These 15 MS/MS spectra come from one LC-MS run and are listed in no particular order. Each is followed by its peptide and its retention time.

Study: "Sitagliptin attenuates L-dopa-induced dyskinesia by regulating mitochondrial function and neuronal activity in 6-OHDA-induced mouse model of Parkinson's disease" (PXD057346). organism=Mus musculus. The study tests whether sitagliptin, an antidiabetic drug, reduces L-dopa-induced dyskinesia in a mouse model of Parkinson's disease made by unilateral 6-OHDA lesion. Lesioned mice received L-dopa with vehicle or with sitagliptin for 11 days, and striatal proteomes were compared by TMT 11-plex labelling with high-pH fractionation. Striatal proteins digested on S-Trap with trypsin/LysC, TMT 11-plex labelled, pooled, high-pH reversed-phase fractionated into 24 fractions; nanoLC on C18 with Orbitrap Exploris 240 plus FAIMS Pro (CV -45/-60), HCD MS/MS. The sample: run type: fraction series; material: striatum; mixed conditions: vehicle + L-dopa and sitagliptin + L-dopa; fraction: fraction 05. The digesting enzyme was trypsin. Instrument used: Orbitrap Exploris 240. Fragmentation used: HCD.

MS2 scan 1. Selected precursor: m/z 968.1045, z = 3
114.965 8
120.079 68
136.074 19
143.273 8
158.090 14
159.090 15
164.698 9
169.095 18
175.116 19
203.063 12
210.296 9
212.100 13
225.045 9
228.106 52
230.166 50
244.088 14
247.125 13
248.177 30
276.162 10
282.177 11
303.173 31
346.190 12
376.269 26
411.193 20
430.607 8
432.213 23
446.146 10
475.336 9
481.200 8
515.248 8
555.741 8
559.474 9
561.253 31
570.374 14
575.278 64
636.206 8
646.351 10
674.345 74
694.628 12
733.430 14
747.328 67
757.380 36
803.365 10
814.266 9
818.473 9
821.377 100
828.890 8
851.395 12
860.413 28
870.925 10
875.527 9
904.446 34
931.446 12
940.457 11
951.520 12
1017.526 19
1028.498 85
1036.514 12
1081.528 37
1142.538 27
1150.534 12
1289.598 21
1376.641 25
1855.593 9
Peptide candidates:
  [TMT6plex]-TEDVM[Oxidation]FISDNESFNPALWEEQR: 0.99
Ion assignments: [(821.377, "b5"), (1028.498, "y8"), (674.345, "b4"), (120.079, "F immonium"), (747.328, "y5"), (575.278, "b3"), (230.166, "tag ion"), (1081.528, "b7"), (757.380, "b5-CH4SO"), (904.446, "b6-CH4SO"), (561.253, "y4"), (303.173, "y2"), (860.413, "y6"), (1142.538, "y9"), (1376.641, "y11"), (432.213, "y3"), (1289.598, "y10"), (1017.526, "b7-CH4SO"), (175.116, "y1"), (169.095, "internal PA"), (159.090, "W immonium"), (244.088, "internal NE"), (158.090, "y1-NH3"), (212.100, "internal NP"), (203.063, "internal SD"), (931.446, "y7"), (282.177, "internal PAL"), (446.146, "internal SDNE"), (803.365, "b5-H2O"), (646.351, "a4")]
tR = 99.1 min

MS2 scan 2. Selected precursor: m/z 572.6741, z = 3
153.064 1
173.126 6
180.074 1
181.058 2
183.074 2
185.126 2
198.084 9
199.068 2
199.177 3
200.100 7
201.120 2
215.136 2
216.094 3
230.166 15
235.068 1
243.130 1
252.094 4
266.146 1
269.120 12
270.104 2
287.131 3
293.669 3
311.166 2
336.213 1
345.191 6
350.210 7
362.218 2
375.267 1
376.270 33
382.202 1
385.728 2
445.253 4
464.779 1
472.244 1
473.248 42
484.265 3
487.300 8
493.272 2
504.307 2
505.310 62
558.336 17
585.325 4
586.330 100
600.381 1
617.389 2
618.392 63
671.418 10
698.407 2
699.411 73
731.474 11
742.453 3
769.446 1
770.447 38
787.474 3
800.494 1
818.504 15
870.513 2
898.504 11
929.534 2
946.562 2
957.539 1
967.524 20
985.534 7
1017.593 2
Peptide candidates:
  [TMT6plex]-DQLIAQSLLEK[TMT6plex]: 0.99
Ion assignments: [(586.330, "b3"), (699.411, "b4"), (618.392, "y3"), (505.310, "y2"), (473.248, "b2"), (770.447, "b5"), (376.270, "y1"), (967.524, "b7-H2O"), (558.336, "a3"), (818.504, "y5"), (230.166, "tag ion"), (269.120, "internal AQS-H2O"), (898.504, "b6"), (731.474, "y4"), (671.418, "a4"), (198.084, "internal QS-H2O"), (487.300, "y2-H2O"), (200.100, "internal AQ"), (985.534, "b7"), (345.191, "b1"), (173.126, "internal SL-CO"), (445.253, "a2"), (287.131, "internal AQS"), (216.094, "internal QS"), (742.453, "a5"), (201.120, "internal SL"), (870.513, "a6"), (215.136, "internal LE-CO"), (185.126, "internal IA"), (1017.593, "y7"), (929.534, "y6-NH3"), (946.562, "y6"), (464.779, "y6-H2O++"), (957.539, "a7"), (800.494, "y5-H2O"), (600.381, "y3-H2O"), (243.130, "internal LE")]
tR = 84.0 min

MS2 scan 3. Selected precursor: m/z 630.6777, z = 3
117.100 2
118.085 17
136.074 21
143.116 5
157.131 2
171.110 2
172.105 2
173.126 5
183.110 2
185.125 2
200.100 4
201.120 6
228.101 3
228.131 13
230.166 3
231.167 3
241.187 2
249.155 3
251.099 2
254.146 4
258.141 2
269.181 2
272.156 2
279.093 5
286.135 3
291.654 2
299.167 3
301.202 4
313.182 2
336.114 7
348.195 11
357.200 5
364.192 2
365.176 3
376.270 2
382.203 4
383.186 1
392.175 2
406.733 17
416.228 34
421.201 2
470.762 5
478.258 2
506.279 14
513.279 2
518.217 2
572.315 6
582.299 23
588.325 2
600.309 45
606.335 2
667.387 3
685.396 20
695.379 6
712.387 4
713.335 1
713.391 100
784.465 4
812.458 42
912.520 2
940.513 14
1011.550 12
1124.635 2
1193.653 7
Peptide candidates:
  [TMT6plex]-ADPSIVQALSLYDGLV: 0.99
Ion assignments: [(713.391, "b5"), (600.309, "b4"), (812.458, "b6"), (416.228, "b2"), (582.299, "b4-H2O"), (136.074, "Y immonium"), (685.396, "a5"), (118.085, "y1"), (940.513, "b7"), (228.131, "internal VQ"), (1011.550, "b8"), (1193.653, "b10-H2O"), (336.114, "internal YDG"), (695.379, "b5-H2O"), (201.120, "internal SI"), (572.315, "a4"), (279.093, "internal YD"), (143.116, "internal GL-CO"), (173.126, "internal SI-CO"), (254.146, "internal ALS-H2O"), (784.465, "a6"), (200.100, "internal QA"), (301.202, "b1"), (299.167, "internal VQA"), (231.167, "y2"), (230.166, "tag ion"), (286.135, "internal DGL"), (513.279, "b3"), (1124.635, "b9"), (171.110, "internal GL"), (183.110, "internal SI-H2O"), (272.156, "internal ALS"), (172.105, "internal QA-CO"), (912.520, "a7"), (157.131, "internal AL-CO"), (392.175, "internal LYD"), (313.182, "internal QAL"), (185.125, "internal AL"), (251.099, "internal YD-CO")]
tR = 129.3 min

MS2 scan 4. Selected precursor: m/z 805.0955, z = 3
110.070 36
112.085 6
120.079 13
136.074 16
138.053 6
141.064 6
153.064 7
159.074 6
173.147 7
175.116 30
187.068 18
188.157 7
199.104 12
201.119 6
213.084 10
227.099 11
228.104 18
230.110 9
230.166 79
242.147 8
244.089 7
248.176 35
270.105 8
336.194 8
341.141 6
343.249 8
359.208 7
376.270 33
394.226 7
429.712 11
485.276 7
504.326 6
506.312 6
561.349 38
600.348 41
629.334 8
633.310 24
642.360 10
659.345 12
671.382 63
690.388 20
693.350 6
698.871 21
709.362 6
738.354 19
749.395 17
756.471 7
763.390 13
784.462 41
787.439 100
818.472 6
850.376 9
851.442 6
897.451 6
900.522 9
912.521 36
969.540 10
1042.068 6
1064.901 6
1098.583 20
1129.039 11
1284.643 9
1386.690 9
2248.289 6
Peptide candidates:
  [TMT6plex]-ELQALQGEGETQLPEGQK[TMT6plex]: 0.99
Ion assignments: [(787.439, "y5"), (230.166, "tag ion"), (671.382, "b4"), (784.462, "b5"), (600.348, "b3"), (561.349, "y3"), (912.521, "b6"), (376.270, "y1"), (690.388, "y4"), (1098.583, "b8"), (187.068, "internal GE"), (199.104, "internal PE-CO"), (227.099, "internal PE"), (969.540, "b7"), (230.110, "internal TQ"), (900.522, "y6"), (1284.643, "b10"), (242.147, "internal LQ"), (244.089, "internal GEG"), (394.226, "y5++"), (756.471, "a5"), (359.208, "b1"), (504.326, "y2"), (159.074, "internal GE-CO")]
tR = 64.7 min

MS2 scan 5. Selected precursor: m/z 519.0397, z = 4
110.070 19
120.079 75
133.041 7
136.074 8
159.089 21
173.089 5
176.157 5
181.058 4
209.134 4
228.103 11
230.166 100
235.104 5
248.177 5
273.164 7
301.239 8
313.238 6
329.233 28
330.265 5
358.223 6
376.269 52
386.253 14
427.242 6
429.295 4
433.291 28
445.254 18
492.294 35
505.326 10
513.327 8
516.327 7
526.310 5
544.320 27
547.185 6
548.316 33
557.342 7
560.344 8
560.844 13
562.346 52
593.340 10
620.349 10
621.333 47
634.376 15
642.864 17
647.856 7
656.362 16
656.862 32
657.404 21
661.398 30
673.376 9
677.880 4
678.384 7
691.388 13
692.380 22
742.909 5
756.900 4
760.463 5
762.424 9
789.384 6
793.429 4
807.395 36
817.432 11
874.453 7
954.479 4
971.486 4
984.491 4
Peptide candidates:
  [TMT6plex]-VYEADFK[TMT6plex]AEWK[TMT6plex]: 0.99
Ion assignments: [(230.166, "tag ion"), (120.079, "F immonium"), (376.269, "y1"), (562.346, "y2"), (621.333, "b3"), (807.395, "b5"), (492.294, "b2"), (329.233, "b1"), (159.089, "W immonium"), (656.362, "b7++"), (691.388, "y3"), (620.349, "internal DFK[TMT6plex]"), (505.326, "internal FK[TMT6plex]"), (593.340, "a3"), (673.376, "y3-H2O"), (762.424, "y4"), (136.074, "Y immonium"), (301.239, "a1"), (560.344, "y5++"), (273.164, "y2-NH3++"), (789.384, "b5-H2O"), (429.295, "internal K[TMT6plex]A")]
tR = 68.6 min

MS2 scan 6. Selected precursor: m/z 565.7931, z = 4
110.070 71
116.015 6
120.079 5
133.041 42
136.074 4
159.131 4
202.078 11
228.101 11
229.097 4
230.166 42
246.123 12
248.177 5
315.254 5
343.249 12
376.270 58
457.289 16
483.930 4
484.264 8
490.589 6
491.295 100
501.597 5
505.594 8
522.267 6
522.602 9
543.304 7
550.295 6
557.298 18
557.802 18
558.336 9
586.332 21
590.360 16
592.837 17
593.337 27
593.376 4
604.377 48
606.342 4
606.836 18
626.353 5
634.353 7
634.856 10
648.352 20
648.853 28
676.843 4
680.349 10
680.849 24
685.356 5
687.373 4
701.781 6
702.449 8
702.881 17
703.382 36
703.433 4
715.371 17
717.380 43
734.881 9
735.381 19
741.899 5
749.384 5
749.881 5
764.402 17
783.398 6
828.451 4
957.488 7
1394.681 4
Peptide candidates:
  [TMT6plex]-INEEIERVM[Oxidation]HC[Carbamidomethyl]LDK[TMT6plex]: 0.99
Ion assignments: [(491.295, "y2"), (110.070, "H immonium"), (376.270, "y1"), (604.377, "y3"), (230.166, "tag ion"), (133.041, "C(cam) immonium"), (586.332, "b3"), (606.836, "b8++"), (557.802, "b7++ iso1"), (557.298, "b7++"), (764.402, "y4"), (715.371, "b4"), (457.289, "b2"), (343.249, "b1"), (680.349, "b9++"), (558.336, "a3"), (957.488, "b6"), (315.254, "a1"), (687.373, "a4"), (828.451, "b5")]
tR = 65.5 min

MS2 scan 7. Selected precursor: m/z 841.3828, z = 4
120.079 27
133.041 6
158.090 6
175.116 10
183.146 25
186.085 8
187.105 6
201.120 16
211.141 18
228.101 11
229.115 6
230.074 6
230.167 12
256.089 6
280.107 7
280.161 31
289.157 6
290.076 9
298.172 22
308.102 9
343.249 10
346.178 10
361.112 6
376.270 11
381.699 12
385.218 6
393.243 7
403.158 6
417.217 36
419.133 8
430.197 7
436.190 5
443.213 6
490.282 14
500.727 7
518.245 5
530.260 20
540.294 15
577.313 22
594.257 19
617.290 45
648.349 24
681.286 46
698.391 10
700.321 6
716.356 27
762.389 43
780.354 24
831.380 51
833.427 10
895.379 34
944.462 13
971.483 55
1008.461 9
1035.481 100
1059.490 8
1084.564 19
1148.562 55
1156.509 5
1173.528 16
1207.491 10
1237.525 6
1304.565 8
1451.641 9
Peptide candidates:
  [TMT6plex]-LM[Oxidation]SANASDLPLSIEC[Carbamidomethyl]FMNDIDVSGTM[Oxidation]NR: 0.99
Ion assignments: [(1035.481, "b8"), (971.483, "b8-CH4SO"), (1148.562, "b9"), (831.380, "y8-CH4SO"), (681.286, "y6"), (617.290, "y6-CH4SO"), (762.389, "b5"), (895.379, "y8"), (280.161, "internal PLS-H2O"), (716.356, "y7-CH4SO"), (120.079, "F immonium"), (183.146, "internal LP-CO"), (648.349, "b4"), (780.354, "y7"), (298.172, "internal PLS"), (577.313, "b3"), (530.260, "y5-CH4SO"), (1084.564, "b9-CH4SO"), (594.257, "y5"), (211.141, "internal LP"), (1173.528, "y11-CH4SO"), (201.120, "internal LS"), (540.294, "internal PLSIE"), (490.282, "b2"), (944.462, "y9-CH4SO"), (230.167, "tag ion"), (175.116, "y1"), (833.427, "b6"), (698.391, "b5-CH4SO"), (343.249, "b1"), (308.102, "internal C[Carbamidomethyl]F"), (1451.641, "y13-CH4SO"), (290.076, "internal EC[Carbamidomethyl]"), (1008.461, "y9"), (1059.490, "y10-CH4SO"), (1304.565, "y12-CH4SO"), (186.085, "internal AN"), (280.107, "internal C[Carbamidomethyl]F-CO"), (158.090, "y1-NH3"), (187.105, "internal VS"), (1237.525, "y11"), (700.321, "internal PLSIEC[Carbamidomethyl]"), (133.041, "C(cam) immonium"), (229.115, "internal DL"), (403.158, "internal IEC[Carbamidomethyl]"), (289.157, "y2"), (361.112, "internal MND"), (230.074, "internal ND"), (436.190, "y3")]
tR = 119.3 min

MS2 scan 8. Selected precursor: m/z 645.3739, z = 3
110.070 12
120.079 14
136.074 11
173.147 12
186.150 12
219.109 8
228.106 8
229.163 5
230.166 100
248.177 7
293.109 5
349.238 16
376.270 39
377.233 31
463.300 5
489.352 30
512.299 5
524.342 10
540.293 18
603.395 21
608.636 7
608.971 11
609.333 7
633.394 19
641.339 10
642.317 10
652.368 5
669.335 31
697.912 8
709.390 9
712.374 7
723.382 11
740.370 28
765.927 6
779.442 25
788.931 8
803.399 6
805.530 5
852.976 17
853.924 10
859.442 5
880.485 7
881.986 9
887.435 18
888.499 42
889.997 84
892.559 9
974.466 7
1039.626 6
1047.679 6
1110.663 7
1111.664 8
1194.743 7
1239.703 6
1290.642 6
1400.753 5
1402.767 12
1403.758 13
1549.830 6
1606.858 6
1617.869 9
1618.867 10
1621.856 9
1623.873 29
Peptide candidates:
  [TMT6plex]-FYEAFSK[TMT6plex]NLK[TMT6plex]: 0.99
Ion assignments: [(230.166, "tag ion"), (376.270, "y1"), (669.335, "b3"), (377.233, "b1"), (489.352, "y2"), (740.370, "b4"), (779.442, "y9++"), (603.395, "y3"), (633.394, "y7++"), (887.435, "b5"), (540.293, "b2"), (349.238, "a1"), (120.079, "F immonium"), (136.074, "Y immonium"), (723.382, "b8++"), (641.339, "a3"), (524.342, "y5++"), (697.912, "y8++"), (712.374, "a4"), (1194.743, "y6"), (974.466, "b6"), (1047.679, "y5"), (859.442, "a5"), (512.299, "a2")]
tR = 68.8 min

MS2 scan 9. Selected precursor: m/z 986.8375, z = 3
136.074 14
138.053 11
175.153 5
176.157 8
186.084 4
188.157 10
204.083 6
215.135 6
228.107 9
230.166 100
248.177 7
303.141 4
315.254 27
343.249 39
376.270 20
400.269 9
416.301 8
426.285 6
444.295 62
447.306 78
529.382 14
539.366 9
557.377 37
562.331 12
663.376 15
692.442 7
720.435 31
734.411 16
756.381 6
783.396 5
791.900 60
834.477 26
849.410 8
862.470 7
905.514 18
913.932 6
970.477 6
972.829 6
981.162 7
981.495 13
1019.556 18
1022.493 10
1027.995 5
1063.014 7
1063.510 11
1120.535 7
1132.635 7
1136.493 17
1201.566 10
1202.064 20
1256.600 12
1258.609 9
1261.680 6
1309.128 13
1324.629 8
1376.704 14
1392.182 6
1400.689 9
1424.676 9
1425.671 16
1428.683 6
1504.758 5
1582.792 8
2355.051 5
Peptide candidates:
  [TMT6plex]-LTIYNANIEDAGIYRC[Carbamidomethyl]QATDAK[TMT6plex]: 0.99
Ion assignments: [(230.166, "tag ion"), (447.306, "y2"), (444.295, "b2"), (791.900, "y12++"), (343.249, "b1"), (557.377, "b3"), (720.435, "b4"), (315.254, "a1"), (834.477, "b5"), (1202.064, "y19++ iso1"), (376.270, "y1"), (1019.556, "b7"), (905.514, "b6"), (734.411, "y5"), (663.376, "y4"), (529.382, "a3"), (136.074, "Y immonium"), (1376.704, "b10"), (981.495, "p-NH3+++ iso1"), (1256.600, "b20++"), (562.331, "y3"), (1063.510, "y17++ iso1"), (1201.566, "y19++"), (1022.493, "y7"), (539.366, "b3-H2O"), (849.410, "y13++"), (416.301, "a2"), (1324.629, "y9-NH3"), (1582.792, "y12"), (1063.014, "y17++"), (1132.635, "b8"), (981.162, "p-NH3+++"), (692.442, "a4"), (862.470, "y6"), (913.932, "y14++"), (215.135, "internal TI"), (970.477, "y15++"), (1261.680, "b9"), (756.381, "y11++"), (426.285, "b2-H2O"), (1504.758, "b12"), (783.396, "y12-NH3++"), (186.084, "internal NA")]
tR = 72.8 min

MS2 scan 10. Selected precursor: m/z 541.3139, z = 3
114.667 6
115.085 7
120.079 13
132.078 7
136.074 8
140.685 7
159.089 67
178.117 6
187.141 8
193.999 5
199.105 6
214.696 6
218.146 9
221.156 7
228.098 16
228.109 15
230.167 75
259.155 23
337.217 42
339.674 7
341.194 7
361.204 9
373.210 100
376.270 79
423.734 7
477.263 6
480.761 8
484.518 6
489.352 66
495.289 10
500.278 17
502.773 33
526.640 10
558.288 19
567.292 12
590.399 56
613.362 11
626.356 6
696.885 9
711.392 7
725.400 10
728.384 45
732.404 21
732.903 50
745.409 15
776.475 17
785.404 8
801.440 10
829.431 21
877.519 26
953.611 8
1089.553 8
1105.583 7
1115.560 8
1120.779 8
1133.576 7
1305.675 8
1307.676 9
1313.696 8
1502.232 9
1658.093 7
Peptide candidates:
  [TMT6plex]-MRLDTWTLK[TMT6plex]: 0.99
Ion assignments: [(373.210, "b4++"), (376.270, "y1"), (230.167, "tag ion"), (159.089, "W immonium"), (489.352, "y2"), (590.399, "y3"), (728.384, "b4-NH3"), (877.519, "y5"), (259.155, "b2++"), (829.431, "b5-NH3"), (558.288, "b7-H2O++"), (500.278, "b2-NH3"), (776.475, "y4"), (745.409, "b4"), (567.292, "b7++"), (613.362, "b3-NH3"), (361.204, "b1"), (1115.560, "b7-H2O"), (423.734, "b5++"), (1133.576, "b7"), (1105.583, "a7")]
tR = 67.5 min

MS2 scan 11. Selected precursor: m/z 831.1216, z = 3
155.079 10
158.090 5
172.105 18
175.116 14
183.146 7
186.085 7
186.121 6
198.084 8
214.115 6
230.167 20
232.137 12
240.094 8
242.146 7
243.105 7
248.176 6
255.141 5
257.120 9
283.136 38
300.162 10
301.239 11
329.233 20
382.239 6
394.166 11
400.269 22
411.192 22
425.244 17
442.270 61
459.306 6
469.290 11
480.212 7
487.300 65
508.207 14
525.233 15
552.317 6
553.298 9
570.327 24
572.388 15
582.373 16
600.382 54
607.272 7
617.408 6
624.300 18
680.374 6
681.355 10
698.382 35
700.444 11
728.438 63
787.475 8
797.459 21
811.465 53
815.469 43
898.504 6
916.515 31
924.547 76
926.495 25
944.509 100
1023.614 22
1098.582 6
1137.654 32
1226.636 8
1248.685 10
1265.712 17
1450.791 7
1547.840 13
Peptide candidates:
  [TMT6plex]-VASIQSEPGQQNVLLQQPLGR: 0.99
Ion assignments: [(944.509, "b7"), (924.547, "y8"), (487.300, "b3"), (728.438, "b5"), (442.270, "y4"), (600.382, "b4"), (811.465, "y7"), (815.469, "b6"), (283.136, "internal PGQ"), (698.382, "y6"), (1137.654, "y10"), (916.515, "a7"), (926.495, "b7-H2O"), (570.327, "y5"), (411.192, "internal PGQQ"), (400.269, "b2"), (1023.614, "y9"), (797.459, "b6-H2O"), (329.233, "b1"), (230.167, "tag ion"), (624.300, "internal PGQQNV"), (425.244, "y4-NH3"), (1265.712, "y11"), (582.373, "b4-H2O"), (525.233, "internal PGQQN"), (572.388, "a4"), (175.116, "y1"), (1547.840, "y14"), (232.137, "y2"), (700.444, "a5"), (469.290, "b3-H2O"), (301.239, "a1"), (681.355, "y6-NH3"), (155.079, "internal PG"), (1248.685, "y11-NH3"), (553.298, "y5-NH3"), (257.120, "internal QQ"), (1226.636, "b10"), (787.475, "a6"), (243.105, "internal QN"), (242.146, "internal IQ"), (1450.791, "y13"), (186.085, "internal GQ"), (1098.582, "b9"), (186.121, "internal NV-CO"), (214.115, "internal NV"), (459.306, "a3"), (158.090, "y1-NH3")]
tR = 75.3 min

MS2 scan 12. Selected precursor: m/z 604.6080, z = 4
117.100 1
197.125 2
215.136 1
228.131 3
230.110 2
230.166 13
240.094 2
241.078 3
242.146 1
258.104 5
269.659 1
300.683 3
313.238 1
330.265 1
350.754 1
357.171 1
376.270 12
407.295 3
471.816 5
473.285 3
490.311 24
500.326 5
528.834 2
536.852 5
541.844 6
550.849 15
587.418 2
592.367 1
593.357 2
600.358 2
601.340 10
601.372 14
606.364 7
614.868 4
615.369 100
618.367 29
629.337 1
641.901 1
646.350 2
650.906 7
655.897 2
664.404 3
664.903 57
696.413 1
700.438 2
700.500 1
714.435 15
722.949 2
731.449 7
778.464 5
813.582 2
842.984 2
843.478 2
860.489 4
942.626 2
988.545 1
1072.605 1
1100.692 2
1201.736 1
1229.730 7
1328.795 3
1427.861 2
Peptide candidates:
  [TMT6plex]-K[TMT6plex]IIEGTEVVQEIQNK[TMT6plex]: 0.99
Ion assignments: [(615.369, "b7++"), (664.903, "b8++"), (618.367, "y3"), (490.311, "y2"), (714.435, "b9++"), (550.849, "b6++"), (230.166, "tag ion"), (376.270, "y1"), (601.340, "y3-NH3"), (731.449, "y4"), (1229.730, "b7"), (606.364, "b7-H2O++"), (541.844, "b6-H2O++"), (471.816, "b4++"), (778.464, "b10++"), (500.326, "b5++"), (258.104, "internal QE"), (860.489, "y5"), (407.295, "b3++"), (228.131, "internal VQ"), (473.285, "y2-NH3"), (1328.795, "b8"), (655.897, "b8-H2O++"), (600.358, "y3-H2O"), (587.418, "b1"), (1427.861, "b9"), (240.094, "internal QE-H2O"), (230.110, "internal QE-CO"), (942.626, "b4"), (842.984, "b11++"), (813.582, "b3"), (1100.692, "b6"), (988.545, "y6"), (350.754, "b2++"), (700.500, "b2"), (357.171, "internal VQE"), (242.146, "internal IQ"), (1201.736, "a7")]
tR = 69.5 min

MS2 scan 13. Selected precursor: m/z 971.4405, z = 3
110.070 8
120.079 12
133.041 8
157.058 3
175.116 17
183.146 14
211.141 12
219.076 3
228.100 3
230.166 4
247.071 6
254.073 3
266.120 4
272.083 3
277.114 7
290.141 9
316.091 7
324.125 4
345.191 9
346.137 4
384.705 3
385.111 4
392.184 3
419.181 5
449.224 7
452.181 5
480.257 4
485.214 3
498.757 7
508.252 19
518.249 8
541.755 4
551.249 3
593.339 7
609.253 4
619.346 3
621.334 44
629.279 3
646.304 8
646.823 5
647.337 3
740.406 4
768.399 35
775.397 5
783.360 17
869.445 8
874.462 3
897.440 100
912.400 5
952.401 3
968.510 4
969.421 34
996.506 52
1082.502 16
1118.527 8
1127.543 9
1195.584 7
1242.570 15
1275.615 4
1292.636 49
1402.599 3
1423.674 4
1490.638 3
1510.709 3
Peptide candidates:
  [TMT6plex]-DYIFEVMDC[Carbamidomethyl]SMPLIGEHQVEDR: 0.99
Ion assignments: [(897.440, "b5"), (996.506, "b6"), (1292.636, "y11"), (621.334, "b3"), (768.399, "b4"), (969.421, "y8"), (508.252, "b2"), (783.360, "y6"), (175.116, "y1"), (1082.502, "y9"), (1242.570, "b8"), (183.146, "internal PL-CO"), (120.079, "F immonium"), (211.141, "internal PL"), (345.191, "b1"), (290.141, "y2"), (1127.543, "b7"), (869.445, "a5"), (110.070, "H immonium"), (646.304, "y5"), (518.249, "y4"), (133.041, "C(cam) immonium"), (1195.584, "y10"), (277.114, "internal FE"), (593.339, "a3"), (247.071, "internal MD"), (452.181, "internal GEHQ"), (646.823, "y11++"), (419.181, "y3"), (912.400, "y7"), (968.510, "a6"), (346.137, "internal VMD"), (541.755, "y9++"), (266.120, "internal HQ"), (1423.674, "y12"), (324.125, "internal GEH"), (740.406, "a4"), (1275.615, "y11-NH3"), (480.257, "a2"), (230.166, "tag ion"), (485.214, "y8++"), (392.184, "y6++"), (1510.709, "y13"), (1402.599, "b9"), (629.279, "y5-NH3"), (952.401, "y8-NH3"), (647.337, "internal PLIGEH"), (219.076, "internal SM")]
tR = 105.1 min

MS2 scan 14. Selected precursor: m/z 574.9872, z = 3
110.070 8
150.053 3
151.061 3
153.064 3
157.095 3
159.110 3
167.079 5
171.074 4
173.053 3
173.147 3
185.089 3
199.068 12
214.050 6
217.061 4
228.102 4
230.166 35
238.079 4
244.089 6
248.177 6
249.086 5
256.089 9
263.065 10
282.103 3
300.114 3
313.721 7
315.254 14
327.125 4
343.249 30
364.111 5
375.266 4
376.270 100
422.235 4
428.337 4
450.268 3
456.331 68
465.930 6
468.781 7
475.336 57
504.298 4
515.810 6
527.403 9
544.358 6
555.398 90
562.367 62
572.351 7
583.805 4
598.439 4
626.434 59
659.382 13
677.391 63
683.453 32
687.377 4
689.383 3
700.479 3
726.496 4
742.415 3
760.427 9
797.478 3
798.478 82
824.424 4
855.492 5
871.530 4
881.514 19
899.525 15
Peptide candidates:
  [TMT6plex]-ILVAGDTM[Oxidation]DSVK[TMT6plex]: 0.99
Ion assignments: [(376.270, "y1"), (555.398, "b3"), (798.478, "b6"), (456.331, "b2"), (677.391, "y4"), (562.367, "y3"), (626.434, "b4"), (475.336, "y2"), (230.166, "tag ion"), (683.453, "b5"), (343.249, "b1"), (881.514, "b7-H2O"), (899.525, "b7"), (315.254, "a1"), (659.382, "y4-H2O"), (263.065, "internal M[Oxidation]D"), (760.427, "y5-CH4SO"), (527.403, "a3"), (244.089, "internal AGD"), (544.358, "y3-H2O"), (364.111, "internal DTM[Oxidation]"), (249.086, "internal TM[Oxidation]"), (428.337, "a2"), (871.530, "a7"), (598.439, "a4"), (824.424, "y5"), (173.053, "internal GD")]
tR = 65.5 min

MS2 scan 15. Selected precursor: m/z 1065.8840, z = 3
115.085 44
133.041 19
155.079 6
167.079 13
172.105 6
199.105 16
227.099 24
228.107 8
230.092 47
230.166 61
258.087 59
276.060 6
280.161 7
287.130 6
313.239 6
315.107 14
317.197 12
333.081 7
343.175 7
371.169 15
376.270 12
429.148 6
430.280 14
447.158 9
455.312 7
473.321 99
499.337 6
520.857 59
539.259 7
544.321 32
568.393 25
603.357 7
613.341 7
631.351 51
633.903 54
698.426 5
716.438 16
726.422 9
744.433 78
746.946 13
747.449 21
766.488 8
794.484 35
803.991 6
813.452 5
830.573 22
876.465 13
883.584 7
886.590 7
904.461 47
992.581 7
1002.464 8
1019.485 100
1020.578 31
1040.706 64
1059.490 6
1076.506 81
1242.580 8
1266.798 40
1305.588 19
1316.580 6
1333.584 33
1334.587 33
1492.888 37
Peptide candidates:
  [TMT6plex]-SLNSLC[Carbamidomethyl]DGPC[Carbamidomethyl]PC[Carbamidomethyl]LPEPEPLK[TMT6plex]PK[TMT6plex]: 0.99
Ion assignments: [(1019.485, "b7"), (473.321, "y2"), (1076.506, "b8"), (744.433, "b5"), (1040.706, "y5"), (230.166, "tag ion"), (258.087, "internal PC[Carbamidomethyl]"), (520.857, "y5++"), (633.903, "y7++"), (631.351, "b4"), (230.092, "internal PC[Carbamidomethyl]-CO"), (904.461, "b6"), (1266.798, "y7"), (1492.888, "y9"), (794.484, "y10-H2O++"), (1334.587, "b10 iso1"), (1333.584, "b10"), (544.321, "b3"), (568.393, "internal PLK[TMT6plex]"), (227.099, "internal PE"), (830.573, "y3"), (747.449, "y9++ iso1"), (1305.588, "a10"), (133.041, "C(cam) immonium"), (199.105, "internal PE-CO"), (716.438, "a5"), (371.169, "internal PC[Carbamidomethyl]L"), (430.280, "b2"), (315.107, "internal GPC[Carbamidomethyl]"), (746.946, "y9++"), (876.465, "a6"), (317.197, "b1"), (376.270, "y1"), (726.422, "b5-H2O"), (1002.464, "b7-NH3"), (603.357, "a4"), (455.312, "y2-H2O"), (613.341, "b4-H2O"), (333.081, "internal C[Carbamidomethyl]DG"), (1059.490, "b8-NH3"), (276.060, "internal C[Carbamidomethyl]D"), (155.079, "internal GP"), (698.426, "y8++")]
tR = 78.1 min